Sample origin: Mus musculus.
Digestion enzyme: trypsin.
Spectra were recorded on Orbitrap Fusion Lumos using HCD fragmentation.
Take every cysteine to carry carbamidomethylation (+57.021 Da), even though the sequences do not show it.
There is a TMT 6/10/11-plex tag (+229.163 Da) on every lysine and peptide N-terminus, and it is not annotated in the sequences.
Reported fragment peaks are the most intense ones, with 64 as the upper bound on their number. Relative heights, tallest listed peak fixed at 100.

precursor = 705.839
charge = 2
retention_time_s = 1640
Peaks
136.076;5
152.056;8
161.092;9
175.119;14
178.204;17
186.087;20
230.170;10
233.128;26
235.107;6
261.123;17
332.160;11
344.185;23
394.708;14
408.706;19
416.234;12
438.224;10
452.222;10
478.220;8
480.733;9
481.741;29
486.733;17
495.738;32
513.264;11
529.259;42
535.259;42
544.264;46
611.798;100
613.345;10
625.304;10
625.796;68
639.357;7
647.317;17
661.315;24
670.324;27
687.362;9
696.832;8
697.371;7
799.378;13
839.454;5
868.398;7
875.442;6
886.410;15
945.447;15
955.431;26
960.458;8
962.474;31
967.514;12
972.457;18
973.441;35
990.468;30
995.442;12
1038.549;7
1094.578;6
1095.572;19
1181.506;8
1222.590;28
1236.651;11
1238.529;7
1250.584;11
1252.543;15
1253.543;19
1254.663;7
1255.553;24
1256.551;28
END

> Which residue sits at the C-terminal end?
A = alanine.

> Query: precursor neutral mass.
By the relation M = (m/z − 1.00728) × 2, M is 1409.663 Da.

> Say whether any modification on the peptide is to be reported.
Negative.

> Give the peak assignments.
161.09 is y2 +AA | 995.44 is y9 | 416.23 is b2 +AD | 687.36 is b4 +RD | 408.71 is b5^2 +E | 452.22 is b6^2 +S | 990.47 is b7 +S | 495.74 is b7^2 | 544.26 is b8^2 +P | 1250.58 is b9 +Y | 625.80 is b9^2 | 661.32 is b10^2 +A | 799.38 is b5-NH3 | 886.41 is b6-NH3 | 972.46 is b7-H2O | 973.44 is b7-NH3 | 486.73 is b7-H2O^2 | 535.26 is b8-H2O^2 | 962.47 is a7 | 1222.59 is a9 | 696.83 is prec-H2O^2 | 332.16 is PYA internal | 136.08 is Imm-Y | 230.17 is intact tag

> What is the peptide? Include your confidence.
ADRDESSPYAA
Match probability: 99%

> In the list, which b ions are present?
b2, b4, b5, b6, b7, b8, b9 and b10.